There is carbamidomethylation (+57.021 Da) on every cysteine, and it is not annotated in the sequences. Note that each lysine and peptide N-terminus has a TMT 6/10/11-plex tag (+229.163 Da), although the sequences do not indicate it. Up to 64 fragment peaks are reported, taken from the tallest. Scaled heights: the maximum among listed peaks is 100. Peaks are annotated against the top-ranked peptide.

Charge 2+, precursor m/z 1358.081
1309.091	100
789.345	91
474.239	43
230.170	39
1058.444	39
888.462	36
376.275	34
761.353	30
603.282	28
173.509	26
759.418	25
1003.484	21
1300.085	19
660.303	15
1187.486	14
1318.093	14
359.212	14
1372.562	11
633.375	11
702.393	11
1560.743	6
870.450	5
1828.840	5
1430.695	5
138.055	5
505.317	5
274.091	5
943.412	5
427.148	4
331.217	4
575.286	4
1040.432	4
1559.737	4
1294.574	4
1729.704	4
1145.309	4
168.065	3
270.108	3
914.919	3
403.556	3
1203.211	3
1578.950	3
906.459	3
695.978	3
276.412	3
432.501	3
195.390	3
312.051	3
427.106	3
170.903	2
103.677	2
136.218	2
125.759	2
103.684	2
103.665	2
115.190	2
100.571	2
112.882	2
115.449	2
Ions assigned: 230.170 whole tag, 270.108 internal PGD, 331.217 a1, 359.212 b1, 376.275 y1, 474.239 b2, 505.317 y2, 575.286 a3, 603.282 b3, 633.375 y3, 660.303 b4, 702.393 y4-H3PO4, 759.418 y5-H3PO4, 761.353 a5, 789.345 b5, 888.462 y6-H3PO4, 914.919 y15-H3PO4²⁺, 943.412 b7, 1003.484 y7-H3PO4, 1040.432 b8-H2O, 1058.444 b8, 1187.486 b9, 1309.091 prec-H3PO4²⁺, 1372.562 b11, 1430.695 y11-H3PO4, 1559.737 y12-H3PO4, 1560.743 y12-H3PO4+i, 1729.704 b14, 1828.840 y15-H3PO4
Best match: EDEGEPGDEGQLEDEGS[+79.9663]QEK (very high, 99%)
Monoisotopic mass: 2714.1486 Da
Cleavages seen: 13 of 19
Protein match: Transcription elongation factor A protein-like 3 (TCEAL3, Q969E4)
Precursor neutral mass: 2714.147 Da
Residues the ladder does not order: P6-G7, G10-Q11, L12-D14, E15-S17

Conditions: The sample was prepared from Homo sapiens. Experimental condition: material: pituitary tumour tissue; clinical group: non-functioning pituitary tumour; extract: TiO2 phosphopeptide enrichment; tmt channels: non-invasive/non-recurrent (126), invasive (127, 129), recurrent (130); fraction: bRPLC fraction 5. Proteolytic enzyme: trypsin. Setup: LTQ Orbitrap, HCD.